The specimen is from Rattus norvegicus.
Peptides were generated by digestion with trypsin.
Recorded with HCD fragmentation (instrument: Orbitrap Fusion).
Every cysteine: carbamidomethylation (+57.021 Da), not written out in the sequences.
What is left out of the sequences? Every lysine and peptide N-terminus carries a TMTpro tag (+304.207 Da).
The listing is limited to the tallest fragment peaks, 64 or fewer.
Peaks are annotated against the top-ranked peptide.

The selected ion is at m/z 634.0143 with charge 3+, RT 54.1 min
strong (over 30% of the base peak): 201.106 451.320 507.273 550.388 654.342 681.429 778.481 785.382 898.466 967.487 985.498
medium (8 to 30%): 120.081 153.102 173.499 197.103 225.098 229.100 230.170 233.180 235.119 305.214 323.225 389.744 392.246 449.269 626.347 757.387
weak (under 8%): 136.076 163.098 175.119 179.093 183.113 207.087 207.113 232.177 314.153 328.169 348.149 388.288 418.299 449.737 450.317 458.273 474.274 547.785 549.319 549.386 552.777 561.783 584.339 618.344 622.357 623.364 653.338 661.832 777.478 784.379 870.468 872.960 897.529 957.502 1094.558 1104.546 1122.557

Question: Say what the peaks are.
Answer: 451.320 y(1) +K; 550.388 y(2) +V; 681.429 y(3) +M; 778.481 y(4) +P; 389.744 y(4)^2; 458.273 y(5)^2 +H; 392.246 b(1) +S; 507.273 b(2) +D; 654.342 b(3) +F; 785.382 b(4) +M; 898.466 b(5) +I; 985.498 b(6) +S; 1122.557 b(7) +H; 561.783 b(7)^2; 967.487 b(6)-H2O; 1104.546 b(7)-H2O; 552.777 b(7)-H2O^2; 626.347 a(3); 757.387 a(4); 870.468 a(5); 957.502 a(6); 1094.558 a(7); 197.103 internal-SH-CO; 201.106 internal-PM-CO; 207.087 internal-SH-H2O; 225.098 internal-SH; 229.100 internal-PM; 235.119 internal-HP; 328.169 internal-PMV; 120.081 imm. F; 305.214 tag ion

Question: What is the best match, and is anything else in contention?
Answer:
- SDFMISHPMVK (0.99)

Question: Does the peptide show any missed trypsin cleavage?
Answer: Zero.

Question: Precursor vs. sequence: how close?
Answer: The expected m/z is 634.0154, making the error -1.7 ppm.

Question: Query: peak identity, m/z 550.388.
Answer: Assignment for m/z 550.388: y(2), i.e. the last 2 residues (VK), charge 1+.

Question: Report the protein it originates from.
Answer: Jouberin (Ahi1, Q6DTM3), residues 208 to 218 (not unique: other genes encoding it, 1).